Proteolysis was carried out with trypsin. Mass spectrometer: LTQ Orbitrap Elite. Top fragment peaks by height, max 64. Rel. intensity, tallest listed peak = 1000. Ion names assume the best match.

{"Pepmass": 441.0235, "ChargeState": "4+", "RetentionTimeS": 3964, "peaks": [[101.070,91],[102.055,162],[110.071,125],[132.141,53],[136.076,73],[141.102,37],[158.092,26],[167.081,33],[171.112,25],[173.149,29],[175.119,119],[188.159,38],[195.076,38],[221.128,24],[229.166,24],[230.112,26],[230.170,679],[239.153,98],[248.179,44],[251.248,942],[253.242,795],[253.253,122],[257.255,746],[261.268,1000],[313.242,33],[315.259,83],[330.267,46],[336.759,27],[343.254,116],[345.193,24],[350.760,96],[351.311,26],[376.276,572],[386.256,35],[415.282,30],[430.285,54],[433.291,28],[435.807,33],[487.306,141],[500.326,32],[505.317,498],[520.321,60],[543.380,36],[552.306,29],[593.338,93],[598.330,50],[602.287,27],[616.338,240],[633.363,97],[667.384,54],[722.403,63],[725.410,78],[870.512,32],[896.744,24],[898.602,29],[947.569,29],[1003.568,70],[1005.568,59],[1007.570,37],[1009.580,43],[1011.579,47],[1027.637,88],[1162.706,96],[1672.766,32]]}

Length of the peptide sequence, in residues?
Residues: 9.

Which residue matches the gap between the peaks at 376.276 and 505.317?
The spacing of 129.041 matches glutamate (E), whose residue mass is 129.043.

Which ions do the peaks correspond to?
m/z 101.070: Imm-Q
m/z 102.055: Imm-E
m/z 230.170: tag ion
m/z 315.259: a1
m/z 343.254: b1
m/z 350.760: b2^2
m/z 376.276: y1
m/z 487.306: y2-18
m/z 505.317: y2
m/z 898.602: b4

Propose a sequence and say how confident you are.
(tmt)-LK(tmt)PTETQEK(tmt)
Match confidence: 0.99
Could also be: none

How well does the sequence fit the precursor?
m/z (calc) = 441.0236; error = -0.2 ppm.

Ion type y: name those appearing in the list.
y1 and y2.

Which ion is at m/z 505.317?
mz=505.317; ion=y2; description=the last 2 residues (EK), charge 1+

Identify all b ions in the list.
b1, b2 and b4.